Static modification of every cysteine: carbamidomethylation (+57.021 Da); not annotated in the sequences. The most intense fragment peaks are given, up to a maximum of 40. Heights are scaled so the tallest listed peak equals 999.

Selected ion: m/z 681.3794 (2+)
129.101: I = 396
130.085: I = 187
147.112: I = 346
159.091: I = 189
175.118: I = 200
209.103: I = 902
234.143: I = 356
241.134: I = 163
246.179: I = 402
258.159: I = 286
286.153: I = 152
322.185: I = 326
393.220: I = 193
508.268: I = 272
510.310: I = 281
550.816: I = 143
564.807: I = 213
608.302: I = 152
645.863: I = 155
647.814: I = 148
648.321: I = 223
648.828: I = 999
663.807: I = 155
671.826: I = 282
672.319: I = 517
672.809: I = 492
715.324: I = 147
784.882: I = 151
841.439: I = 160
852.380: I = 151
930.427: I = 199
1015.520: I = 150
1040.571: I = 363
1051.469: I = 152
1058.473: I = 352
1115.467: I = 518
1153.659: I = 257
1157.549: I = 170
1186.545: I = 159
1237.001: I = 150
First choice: AHLAKHDELISK
Conf.: 99%
Modifications: none | Calculated mass: 1360.7463 Da | Error: -1.5 ppm | Share of listed intensity explained: 38% | Precursor neutral mass: 1360.744 Da | Order not shown by the fragments: H6-L9
Ions assigned:
129.101: I = 396 "y1-H2O"
130.085: I = 187 "y1-NH3"
147.112: I = 346 "y1"
159.091: I = 189 "unassigned"
175.118: I = 200 "unassigned"
209.103: I = 902 "b2"
234.143: I = 356 "y2"
241.134: I = 163 "unassigned"
246.179: I = 402 "unassigned"
258.159: I = 286 "unassigned"
286.153: I = 152 "unassigned"
322.185: I = 326 "b3"
393.220: I = 193 "b4"
508.268: I = 272 "b9^2"
510.310: I = 281 "unassigned"
550.816: I = 143 "unassigned"
564.807: I = 213 "b10^2"
608.302: I = 152 "unassigned"
645.863: I = 155 "y11^2"
647.814: I = 148 "unassigned"
648.321: I = 223 "unassigned"
648.828: I = 999 "unassigned"
663.807: I = 155 "unassigned"
671.826: I = 282 "unassigned"
672.319: I = 517 "unassigned"
672.809: I = 492 "unassigned"
715.324: I = 147 "unassigned"
784.882: I = 151 "unassigned"
841.439: I = 160 "y7"
852.380: I = 151 "unassigned"
930.427: I = 199 "unassigned"
1015.520: I = 150 "b9"
1040.571: I = 363 "y9"
1051.469: I = 152 "unassigned"
1058.473: I = 352 "unassigned"
1115.467: I = 518 "unassigned"
1153.659: I = 257 "y10"
1157.549: I = 170 "unassigned"
1186.545: I = 159 "unassigned"
1237.001: I = 150 "unassigned"

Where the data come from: Sample details: run type: standard. Fragmentation method: HCD. Material: synthetic peptides.